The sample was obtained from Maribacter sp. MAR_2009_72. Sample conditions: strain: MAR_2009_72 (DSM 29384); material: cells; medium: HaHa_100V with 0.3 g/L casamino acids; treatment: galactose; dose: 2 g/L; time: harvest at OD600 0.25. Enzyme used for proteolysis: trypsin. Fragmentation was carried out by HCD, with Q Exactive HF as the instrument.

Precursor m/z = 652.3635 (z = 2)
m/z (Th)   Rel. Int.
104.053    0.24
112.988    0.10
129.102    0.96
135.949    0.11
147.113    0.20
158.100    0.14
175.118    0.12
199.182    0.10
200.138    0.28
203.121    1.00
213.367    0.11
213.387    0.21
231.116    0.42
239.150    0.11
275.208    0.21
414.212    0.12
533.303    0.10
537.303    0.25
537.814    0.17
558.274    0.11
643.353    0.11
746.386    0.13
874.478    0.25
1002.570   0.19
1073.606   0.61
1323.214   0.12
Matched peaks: a2 (203.121); y1-H2O (129.102); y9 (1073.606); b2 (231.116); internal AK (200.138); y9 2+ (537.303); y7 (874.478); imm. M (104.053); y2 (275.208); y1 (147.113); y8 (1002.570); prec-H2O 2+ (643.353)
Match: MVAKENWGLKK
P(correct): 99%
Residues whose order the peaks leave open: M1-V2, E5-L9